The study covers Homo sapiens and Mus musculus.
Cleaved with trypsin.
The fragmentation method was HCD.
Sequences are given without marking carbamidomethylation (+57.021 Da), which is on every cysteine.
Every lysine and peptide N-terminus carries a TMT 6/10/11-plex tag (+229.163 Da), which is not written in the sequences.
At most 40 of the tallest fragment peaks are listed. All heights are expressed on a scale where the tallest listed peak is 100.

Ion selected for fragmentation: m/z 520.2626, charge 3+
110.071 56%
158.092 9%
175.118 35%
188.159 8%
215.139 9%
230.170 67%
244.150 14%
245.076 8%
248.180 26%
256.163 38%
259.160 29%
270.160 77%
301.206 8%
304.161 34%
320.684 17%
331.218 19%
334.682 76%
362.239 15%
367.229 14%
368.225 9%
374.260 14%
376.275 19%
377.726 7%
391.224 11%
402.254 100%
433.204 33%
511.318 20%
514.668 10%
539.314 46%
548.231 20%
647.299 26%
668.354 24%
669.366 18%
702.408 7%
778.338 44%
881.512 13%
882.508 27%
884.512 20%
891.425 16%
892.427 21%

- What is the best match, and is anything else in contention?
  - TAHEIMVDEER, probability 99%

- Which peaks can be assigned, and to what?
  b2 at 402.254 | b3^2 at 270.160 | b4^2 at 334.682 | whole tag at 230.170 | H immonium at 110.071 | b3 at 539.314 | y6 at 778.338 | y1 at 175.118 | y2 at 304.161 | y3 at 433.204 | y5 at 647.299 | b4 at 668.354 | a3 at 511.318 | y4 at 548.231 | b1 at 331.218 | y7 at 891.425 | a2 at 374.260 | b5^2 at 391.224 | y1-17 at 158.092 | internal-DE at 245.076

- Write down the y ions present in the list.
  y1, y2, y3, y4, y5, y6 and y7.

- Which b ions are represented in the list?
  b1, b2, b3, b4 and b5.